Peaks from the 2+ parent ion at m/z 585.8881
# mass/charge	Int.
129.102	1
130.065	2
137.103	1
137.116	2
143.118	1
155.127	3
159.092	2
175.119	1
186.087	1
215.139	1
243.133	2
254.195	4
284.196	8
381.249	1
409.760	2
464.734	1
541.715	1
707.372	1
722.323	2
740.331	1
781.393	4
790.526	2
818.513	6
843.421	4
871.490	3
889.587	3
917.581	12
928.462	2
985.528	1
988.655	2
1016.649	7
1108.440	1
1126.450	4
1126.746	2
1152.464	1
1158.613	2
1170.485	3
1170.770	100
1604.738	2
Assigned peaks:
137.116	y1-H2O
155.127	y1
215.139	b2
254.195	y2
381.249	b3
409.760	b8²⁺
790.526	y8
818.513	b8
889.587	a9
917.581	b9
988.655	a10
1016.649	b10
1170.770	prec
Putative peptide: TLR[Label:13C(6)15N(4)]PALVGVVK[Label:13C(6)15N(2)]
Confidence: secure
Modified residues: a heavy SILAC label on R3 and a heavy SILAC label on K11
Chemical formula: C41[13C]12H97N9[15N]6O13
Calculated monoisotopic mass: 1169.7615 Da
Precursor error: +0.1 ppm
Intensity explained: 73%
Bonds covered: 5 of 10
Taxon: Homo sapiens
Order taken from the database: T1-L2, P4-G8

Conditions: The sample originates from Homo sapiens. Sample details: strain: Jurkat T cells with heavy-labelled Raji B cells; material: PD-1-OST affinity-purified complexes from cell lysate; extract: Strep-Tactin affinity purification. The protease here was trypsin. MS instrument: Orbitrap Fusion Lumos. Processing: isotope clusters collapsed and converted to charge 1; other peaks left as measured.